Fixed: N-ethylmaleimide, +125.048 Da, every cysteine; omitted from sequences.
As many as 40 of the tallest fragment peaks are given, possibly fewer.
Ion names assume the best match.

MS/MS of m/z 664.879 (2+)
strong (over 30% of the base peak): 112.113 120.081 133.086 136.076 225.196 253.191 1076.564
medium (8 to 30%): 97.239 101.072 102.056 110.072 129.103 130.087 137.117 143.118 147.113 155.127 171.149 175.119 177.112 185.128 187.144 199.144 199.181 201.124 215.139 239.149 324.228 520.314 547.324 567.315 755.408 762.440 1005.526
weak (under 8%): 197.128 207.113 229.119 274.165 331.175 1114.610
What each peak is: y1 +K at 147.113, y4 +PYI at 520.314, y6 +LE at 762.440, y8 +NE at 1005.526, y9 +A at 1076.564, b2 +[+26.0157]-LL at 253.191, b3 +A at 324.228, b5 +NE at 567.315, y1-H2O at 129.103, y1-NH3 at 130.087, a1 at 112.113, a2 at 225.196, internal LA at 185.128, imm. E at 102.056, imm. Y at 136.076
What it could be:
1) [+26.0157]-LLANELEPYIK | 75%

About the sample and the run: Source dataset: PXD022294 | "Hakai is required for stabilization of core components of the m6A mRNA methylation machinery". The sample originates from Drosophila melanogaster. Digested with trypsin. Spectra from Q Exactive Plus, fragmentation method HCD.